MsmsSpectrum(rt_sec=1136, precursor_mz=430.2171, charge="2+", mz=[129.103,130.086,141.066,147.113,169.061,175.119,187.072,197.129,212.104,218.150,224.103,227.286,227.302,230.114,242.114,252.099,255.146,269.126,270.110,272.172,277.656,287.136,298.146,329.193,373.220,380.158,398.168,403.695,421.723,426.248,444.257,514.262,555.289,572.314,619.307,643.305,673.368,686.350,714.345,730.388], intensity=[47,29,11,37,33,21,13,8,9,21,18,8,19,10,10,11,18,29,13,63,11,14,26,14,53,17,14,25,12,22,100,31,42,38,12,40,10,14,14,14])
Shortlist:
  EGTQATPR: 0.99
Theoretical neutral mass: 858.4195 Da
Mass error: +0.1 ppm
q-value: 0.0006
Protein match: Large ribosomal subunit protein eL37z (RPL37A, Q8LFH7)
Organism: Arabidopsis thaliana
Neutral mass: 858.420 Da
Peaks accounted for:
169.061  b2-H2O
175.119  y1
187.072  b2
212.104  int TQ-H2O
230.114  int TQ
255.146  y2-NH3
269.126  int GTQ-H2O
270.110  b3-H2O
272.172  y2
277.656  y5-H2O(2+)
287.136  int GTQ
373.220  y3
398.168  b4-H2O
426.248  y4-H2O
444.257  y4
555.289  y5-NH3
572.314  y5
673.368  y6
730.388  y7

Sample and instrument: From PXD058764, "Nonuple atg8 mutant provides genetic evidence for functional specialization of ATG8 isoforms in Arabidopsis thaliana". The sample comes from Arabidopsis thaliana. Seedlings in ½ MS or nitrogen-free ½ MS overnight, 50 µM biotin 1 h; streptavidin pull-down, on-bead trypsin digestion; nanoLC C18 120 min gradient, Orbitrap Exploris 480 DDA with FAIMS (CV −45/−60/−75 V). Sample conditions: strain: Col-0; material: seedlings, 7-day-old; extract: streptavidin pull-down of biotinylated proteins, on-bead trypsin digest. Digestion of the proteins employed trypsin. How were the spectra acquired? On Orbitrap Exploris 480, using HCD.